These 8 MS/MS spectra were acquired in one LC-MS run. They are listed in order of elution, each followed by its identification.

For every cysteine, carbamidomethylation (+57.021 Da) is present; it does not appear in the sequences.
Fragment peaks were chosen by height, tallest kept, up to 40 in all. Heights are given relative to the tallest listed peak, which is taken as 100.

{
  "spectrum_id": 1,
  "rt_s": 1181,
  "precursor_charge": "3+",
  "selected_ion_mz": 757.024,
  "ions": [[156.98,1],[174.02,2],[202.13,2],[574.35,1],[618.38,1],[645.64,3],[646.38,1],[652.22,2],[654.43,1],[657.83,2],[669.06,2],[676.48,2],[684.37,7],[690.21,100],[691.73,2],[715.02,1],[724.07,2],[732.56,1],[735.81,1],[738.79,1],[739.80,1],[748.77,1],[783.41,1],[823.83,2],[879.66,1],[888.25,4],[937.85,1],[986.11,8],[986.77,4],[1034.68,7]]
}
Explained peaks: 645.64 = y6 | 657.83 = y19+++ | 690.21 = y20+++ | 724.07 = y14++ | 888.25 = y17++ | 986.11 = y19++ | 1034.68 = y20++
Top candidate: NSPPVEQAGRDNGNTSAAAQER, fairly confident, 90%
Intensity explained: 76%; Species: Methylorubrum extorquens

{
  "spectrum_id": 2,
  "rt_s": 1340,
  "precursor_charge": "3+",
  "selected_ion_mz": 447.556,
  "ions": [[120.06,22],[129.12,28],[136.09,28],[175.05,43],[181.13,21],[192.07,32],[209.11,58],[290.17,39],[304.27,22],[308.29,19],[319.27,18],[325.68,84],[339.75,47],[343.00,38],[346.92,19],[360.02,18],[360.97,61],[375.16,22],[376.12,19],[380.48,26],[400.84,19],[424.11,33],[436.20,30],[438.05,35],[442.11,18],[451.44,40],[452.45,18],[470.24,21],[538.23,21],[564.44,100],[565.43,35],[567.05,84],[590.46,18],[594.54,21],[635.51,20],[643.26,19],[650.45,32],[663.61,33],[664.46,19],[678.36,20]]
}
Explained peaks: 136.09 = immonium Y | 175.05 = y1 | 181.13 = a2 | 209.11 = b2 | 339.75 = b6++ | 380.48 = b7-H2O++ | 400.84 = y6++ | 424.11 = y10+++ | 451.44 = y3 | 538.23 = y8++ | 564.44 = y4 | 565.43 = y4 iso1 | 567.05 = y9++ | 635.51 = y10++ | 663.61 = y5 | 678.36 = b6
Top candidate: AHGCDHVILYR, confident, 99%
Intensity explained: 48%; Species: Methylorubrum extorquens

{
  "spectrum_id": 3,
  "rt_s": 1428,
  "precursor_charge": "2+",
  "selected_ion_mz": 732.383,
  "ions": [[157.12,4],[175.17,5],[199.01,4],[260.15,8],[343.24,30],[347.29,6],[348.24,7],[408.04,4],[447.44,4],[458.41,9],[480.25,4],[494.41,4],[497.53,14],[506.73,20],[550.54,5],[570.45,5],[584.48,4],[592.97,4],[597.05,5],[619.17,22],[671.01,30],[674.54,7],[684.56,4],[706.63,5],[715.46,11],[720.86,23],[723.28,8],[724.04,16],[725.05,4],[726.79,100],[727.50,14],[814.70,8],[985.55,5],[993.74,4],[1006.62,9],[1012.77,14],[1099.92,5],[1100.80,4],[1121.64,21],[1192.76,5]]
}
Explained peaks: 157.12 = y1-H2O | 175.17 = y1 | 343.24 = y3 | 458.41 = y4 | 570.45 = y5-NH3 | 684.56 = y6 | 1006.62 = b10 | 1121.64 = b11 | 1192.76 = b12
Top candidate: RVAPPSTAPEDAPR, fairly confident, 90%
Intensity explained: 20%

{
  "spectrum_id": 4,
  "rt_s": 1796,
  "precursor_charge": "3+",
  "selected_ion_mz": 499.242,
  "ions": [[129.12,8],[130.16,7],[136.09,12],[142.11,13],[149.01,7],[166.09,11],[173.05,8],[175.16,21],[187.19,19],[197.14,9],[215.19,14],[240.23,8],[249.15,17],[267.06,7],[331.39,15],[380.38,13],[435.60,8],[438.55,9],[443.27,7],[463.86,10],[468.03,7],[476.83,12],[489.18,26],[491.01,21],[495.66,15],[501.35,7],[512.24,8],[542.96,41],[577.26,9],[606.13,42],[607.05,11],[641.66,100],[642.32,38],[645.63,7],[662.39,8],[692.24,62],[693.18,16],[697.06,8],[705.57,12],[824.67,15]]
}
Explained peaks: 136.09 = immonium Y | 175.16 = y1 | 187.19 = a2 | 197.14 = b2-H2O | 215.19 = b2 | 331.39 = y2 | 512.24 = y8++ | 577.26 = y9++ | 606.13 = y10++ | 641.66 = y11++ | 662.39 = y5 | 692.24 = y12++ | 705.57 = b7
Top candidate: ITAGMACEPAYRR, confident, 99%
Intensity explained: 48%

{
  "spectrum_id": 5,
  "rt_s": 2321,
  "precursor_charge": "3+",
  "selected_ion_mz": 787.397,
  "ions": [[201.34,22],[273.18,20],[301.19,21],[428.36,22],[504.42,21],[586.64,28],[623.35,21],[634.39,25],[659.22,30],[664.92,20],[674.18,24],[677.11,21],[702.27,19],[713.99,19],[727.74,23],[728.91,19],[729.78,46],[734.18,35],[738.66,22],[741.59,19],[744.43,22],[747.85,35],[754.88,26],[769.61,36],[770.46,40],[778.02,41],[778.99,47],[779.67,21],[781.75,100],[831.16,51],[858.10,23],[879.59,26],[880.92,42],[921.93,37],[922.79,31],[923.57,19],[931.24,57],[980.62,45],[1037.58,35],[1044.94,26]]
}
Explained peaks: 201.34 = b4++ | 273.18 = b3 | 659.22 = y7 | 729.78 = b13++ | 778.02 = b14-H2O++ | 781.75 = parent-H2O+++ | 831.16 = y15++ | 880.92 = y16++ | 931.24 = y17++ | 980.62 = y18++ | 1044.94 = y19++
Top candidate: SGQQVTVHYTGWLDEGGGKRGK, fairly confident, 90%
Intensity explained: 39%; Species: Methylorubrum extorquens

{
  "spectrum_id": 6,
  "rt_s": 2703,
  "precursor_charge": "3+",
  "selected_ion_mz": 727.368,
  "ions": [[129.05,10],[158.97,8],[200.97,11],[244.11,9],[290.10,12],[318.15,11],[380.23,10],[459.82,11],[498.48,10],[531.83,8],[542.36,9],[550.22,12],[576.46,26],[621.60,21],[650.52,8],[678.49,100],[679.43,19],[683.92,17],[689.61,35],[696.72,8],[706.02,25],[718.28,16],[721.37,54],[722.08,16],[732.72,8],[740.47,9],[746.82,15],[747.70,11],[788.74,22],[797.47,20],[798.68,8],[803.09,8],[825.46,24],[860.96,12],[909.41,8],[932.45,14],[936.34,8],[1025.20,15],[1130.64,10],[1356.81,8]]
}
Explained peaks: 318.15 = b2 | 542.36 = b4-H2O | 576.46 = y5 | 678.49 = y13++ | 683.92 = y18+++ | 689.61 = y6 | 721.37 = parent-H2O+++ | 746.82 = b13++ or y14++ | 788.74 = y7 | 797.47 = a6 | 803.09 = b14++ | 825.46 = b6 | 909.41 = b16++ | 932.45 = y17++ | 1025.20 = y18++
Top candidate: MWKNQHPPGNMAVLVNSTR, fairly confident, 90%
Intensity explained: 57%; Species: Methylorubrum extorquens

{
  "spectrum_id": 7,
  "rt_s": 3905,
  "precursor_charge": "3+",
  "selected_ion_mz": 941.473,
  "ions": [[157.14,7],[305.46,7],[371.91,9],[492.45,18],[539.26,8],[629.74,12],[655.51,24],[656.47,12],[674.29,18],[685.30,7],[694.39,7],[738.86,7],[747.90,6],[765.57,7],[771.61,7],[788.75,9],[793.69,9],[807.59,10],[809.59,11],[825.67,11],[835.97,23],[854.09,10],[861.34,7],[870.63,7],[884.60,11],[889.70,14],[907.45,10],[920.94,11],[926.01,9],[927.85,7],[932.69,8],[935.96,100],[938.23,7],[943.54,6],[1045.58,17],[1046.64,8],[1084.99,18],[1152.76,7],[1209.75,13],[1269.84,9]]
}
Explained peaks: 157.14 = y1-H2O | 655.51 = y7 | 656.47 = y7 iso1 | 674.29 = y14++ | 738.86 = b14++ | 788.75 = y17++ | 807.59 = b15++ | 835.97 = b16++ | 854.09 = y18++ | 884.60 = b17++ | 889.70 = y19++ | 926.01 = b18-H2O++ | 935.96 = parent-H2O+++ | 938.23 = y20-H2O++ | 1045.58 = b9 | 1046.64 = b9 iso1 | 1084.99 = b21++ | 1152.76 = y12 | 1209.75 = y13
Top candidate: SNRVCISLDAMGGDHGPTTVVPGAAIAR, fairly confident, 90%
Intensity explained: 64%; Species: Methylorubrum extorquens

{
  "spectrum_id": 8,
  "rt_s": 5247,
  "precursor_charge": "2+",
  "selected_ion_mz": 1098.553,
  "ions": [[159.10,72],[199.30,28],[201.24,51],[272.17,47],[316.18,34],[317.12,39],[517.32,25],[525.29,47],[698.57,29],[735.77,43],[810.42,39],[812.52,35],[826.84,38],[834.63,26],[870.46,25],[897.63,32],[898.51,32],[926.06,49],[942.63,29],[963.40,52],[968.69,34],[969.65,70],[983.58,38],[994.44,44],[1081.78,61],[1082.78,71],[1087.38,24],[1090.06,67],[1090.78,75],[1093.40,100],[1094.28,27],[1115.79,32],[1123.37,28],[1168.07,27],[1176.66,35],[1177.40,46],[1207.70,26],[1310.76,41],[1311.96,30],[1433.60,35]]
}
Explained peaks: 159.10 = immonium W | 201.24 = b2 | 272.17 = b3 | 317.12 = y3 | 517.32 = a5 | 525.29 = y5 | 810.42 = y7 | 826.84 = y16++ | 897.63 = y8 | 963.40 = y18++ | 968.69 = y9 | 1081.78 = y10 | 1087.38 = a11
Top candidate: TVAWSGDANNVLASWVHAAAR, fairly confident, 90%
Intensity explained: 33%

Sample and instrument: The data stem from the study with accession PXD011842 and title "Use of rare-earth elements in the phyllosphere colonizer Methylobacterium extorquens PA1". Species sampled: Methylorubrum extorquens PA1. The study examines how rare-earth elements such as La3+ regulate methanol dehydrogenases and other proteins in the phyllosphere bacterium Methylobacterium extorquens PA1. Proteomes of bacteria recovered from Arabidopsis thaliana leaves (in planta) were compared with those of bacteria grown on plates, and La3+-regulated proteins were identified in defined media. Sample details: strain: PA1; material: bacterial cells. Proteolytic enzyme: trypsin. Run on Orbitrap Fusion, fragmented with HCD. Fragment m/z values are accurate only to about 0.5.